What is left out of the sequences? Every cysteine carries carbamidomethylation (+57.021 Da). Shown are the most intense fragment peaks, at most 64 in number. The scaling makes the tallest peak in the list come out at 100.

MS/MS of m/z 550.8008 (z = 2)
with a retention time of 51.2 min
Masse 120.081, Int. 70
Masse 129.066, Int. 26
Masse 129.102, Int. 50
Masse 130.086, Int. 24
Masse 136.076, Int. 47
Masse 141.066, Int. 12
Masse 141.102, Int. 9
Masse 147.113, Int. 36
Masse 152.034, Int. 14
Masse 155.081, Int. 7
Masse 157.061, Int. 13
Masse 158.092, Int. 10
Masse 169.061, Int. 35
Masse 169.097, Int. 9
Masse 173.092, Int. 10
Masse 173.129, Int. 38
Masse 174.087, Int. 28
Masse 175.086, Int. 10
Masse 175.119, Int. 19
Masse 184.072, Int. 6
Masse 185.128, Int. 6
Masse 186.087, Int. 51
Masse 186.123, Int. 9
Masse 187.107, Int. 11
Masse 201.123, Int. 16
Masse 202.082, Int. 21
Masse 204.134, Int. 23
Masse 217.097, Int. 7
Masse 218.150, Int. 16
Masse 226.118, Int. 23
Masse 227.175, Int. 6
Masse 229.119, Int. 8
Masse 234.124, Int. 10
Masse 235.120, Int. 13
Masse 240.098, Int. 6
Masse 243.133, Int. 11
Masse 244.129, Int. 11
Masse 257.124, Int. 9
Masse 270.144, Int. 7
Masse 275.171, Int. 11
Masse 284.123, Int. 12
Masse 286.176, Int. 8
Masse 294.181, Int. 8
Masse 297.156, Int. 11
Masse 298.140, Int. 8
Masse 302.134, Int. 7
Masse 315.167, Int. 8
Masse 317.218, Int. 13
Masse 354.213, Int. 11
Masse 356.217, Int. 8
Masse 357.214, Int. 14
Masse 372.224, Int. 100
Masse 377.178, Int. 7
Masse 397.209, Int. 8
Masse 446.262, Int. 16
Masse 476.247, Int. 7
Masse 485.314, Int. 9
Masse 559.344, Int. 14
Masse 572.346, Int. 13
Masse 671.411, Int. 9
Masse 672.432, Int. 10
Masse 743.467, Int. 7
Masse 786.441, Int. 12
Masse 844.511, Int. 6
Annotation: 129.102 -> y1-H2O; 130.086 -> y1-NH3; 147.113 -> y1; 174.087 -> a2; 184.072 -> b2-H2O; 186.123 -> y2-H2O; 187.107 -> y2-NH3; 202.082 -> b2; 204.134 -> y2; 226.118 -> int(PAG); 275.171 -> y3; 284.123 -> int(DVS-H2O); 297.156 -> b3-H2O; 298.140 -> b3-NH3; 302.134 -> int(DVS); 315.167 -> b3; 354.213 -> y4-H2O; 372.224 -> y4; 485.314 -> y5; 572.346 -> y6; 671.411 -> y7; 786.441 -> y8
Candidate peptides:
  NSLDVSLPAGK (confident, 99%)
Modified residues: none; Chemical formula: C47H81N13O17; Monoisotopic mass: 1099.5873 Da; Precursor error: -0.3 ppm; Source protein: IPT/TIG domain-containing protein (TDE_1984, Q73L81); Protein positions: 96-106; Taxon: Treponema denticola; Observed mass: 1099.587 Da
Another precursor seems to contribute: GQATALIEVAK, 2+, precursor 550.82. Ions: 186.087 -> b2; 218.150 -> y2; 257.124 -> b3; 317.218 -> y3; 446.262 -> y4; 559.344 -> y5; 672.432 -> y6; 743.467 -> y7; 844.511 -> y8

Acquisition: Species of origin: Treponema denticola ATCC 35405. Recorded for this sample: strain: ATCC 35405. Proteins were proteolysed with trypsin. Recorded on Q Exactive.